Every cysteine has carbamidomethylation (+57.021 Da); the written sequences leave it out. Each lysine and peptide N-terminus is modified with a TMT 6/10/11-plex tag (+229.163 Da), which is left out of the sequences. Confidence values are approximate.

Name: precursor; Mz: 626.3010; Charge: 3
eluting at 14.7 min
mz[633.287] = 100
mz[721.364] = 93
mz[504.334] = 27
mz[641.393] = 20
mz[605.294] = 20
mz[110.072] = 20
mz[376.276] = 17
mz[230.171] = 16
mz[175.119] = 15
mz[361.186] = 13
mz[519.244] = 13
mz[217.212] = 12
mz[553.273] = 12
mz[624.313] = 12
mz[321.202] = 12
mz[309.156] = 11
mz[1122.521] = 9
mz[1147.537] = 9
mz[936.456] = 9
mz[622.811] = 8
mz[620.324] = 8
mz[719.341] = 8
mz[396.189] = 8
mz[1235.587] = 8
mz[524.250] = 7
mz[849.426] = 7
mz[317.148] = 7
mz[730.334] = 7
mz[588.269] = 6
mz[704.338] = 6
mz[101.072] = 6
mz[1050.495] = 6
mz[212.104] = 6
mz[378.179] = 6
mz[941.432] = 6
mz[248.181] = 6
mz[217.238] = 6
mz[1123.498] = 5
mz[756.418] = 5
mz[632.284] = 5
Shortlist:
  ECNPPNSQPASYQR (confidence 99%)
Mods: only the fixed ones
Calculated mass: 1875.8737 Da
Explained intensity: 69%
Protein: Peptidyl-prolyl cis-trans isomerase G (Ppig, O55035)
Position in protein: 307-320
Taxon: Rattus norvegicus
Neutral mass: 1875.881 Da
Order taken from the database: E1-C2, S11-Q13
Assigned peaks: immonium Q = 101.072, y1 = 175.119, NP internal = 212.104, tag ion = 230.171, NPP internal = 309.156, y6 2+ = 361.186, PPNS internal = 396.189, b2 = 519.244, PPNSQ internal = 524.250, y4 = 553.273, a3 = 605.294, y11 2+ = 622.811, y5 = 624.313, b3 = 633.287, y6-NH3 = 704.338, y6 = 721.364, b4 = 730.334, y7 = 849.426, y8 = 936.456, b6 = 941.432, y9 = 1050.495, y10 = 1147.537, b9-H2O = 1235.587

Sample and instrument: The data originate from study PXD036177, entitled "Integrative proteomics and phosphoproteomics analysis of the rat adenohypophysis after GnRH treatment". Sample organism: Rattus norvegicus. Conditions of this sample: material: adenohypophysis; multiplexed conditions: negative control and GnRH (gonadorelin) treated. Protease used: trypsin. Mass spectrometer: Q Exactive HF. Fragmentation method: HCD.